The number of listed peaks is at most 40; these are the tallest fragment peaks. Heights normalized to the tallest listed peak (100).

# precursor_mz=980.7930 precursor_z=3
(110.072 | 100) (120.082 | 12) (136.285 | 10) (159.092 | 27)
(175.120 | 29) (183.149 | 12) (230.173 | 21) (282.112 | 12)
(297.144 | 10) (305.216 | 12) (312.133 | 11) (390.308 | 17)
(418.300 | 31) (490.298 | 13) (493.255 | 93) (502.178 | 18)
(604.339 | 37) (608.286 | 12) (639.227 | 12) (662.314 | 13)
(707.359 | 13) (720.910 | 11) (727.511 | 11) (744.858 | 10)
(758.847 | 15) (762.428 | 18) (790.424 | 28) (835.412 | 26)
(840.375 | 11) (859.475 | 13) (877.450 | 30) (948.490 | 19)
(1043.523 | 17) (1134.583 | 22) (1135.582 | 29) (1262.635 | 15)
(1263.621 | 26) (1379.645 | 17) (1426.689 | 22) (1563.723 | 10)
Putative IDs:
1) (+304.21)-GGAGGWSPSDSDHYQWLQVDFGNR 0.99
Molecular formula: C124[13C]7H183N35[15N]2O41
Monoisotopic mass: 2939.3548 Da
Mass error: +0.8 ppm
Cleavages seen: 13 of 23
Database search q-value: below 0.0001
Source protein: Contactin-associated protein-like 2 (Cntnap2, Q9CPW0)
Position in protein: 69-92
Species: Mus musculus
Stretches of unproven order: G1-A3, P8-S11, D12-Y14, F21-N23
Annotated peaks:
Imm-H	110.072
Imm-F	120.082
Imm-W	159.092
y1	175.120
whole tag	305.216
b3	490.298
y4	493.255
PSDSD internal	502.178
b5	604.339
y5	608.286
y6	707.359
a6	762.428
b6	790.424
y7	835.412
b7	877.450
y8	948.490
b9-H2O	1043.523
y9	1134.583
y9 13C	1135.582
y10	1262.635
b11	1263.621

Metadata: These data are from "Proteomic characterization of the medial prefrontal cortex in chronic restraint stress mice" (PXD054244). Source species: Mus musculus. Experimental condition: material: medial prefrontal cortex. The digesting enzyme was trypsin. Data acquired on Orbitrap Fusion Lumos.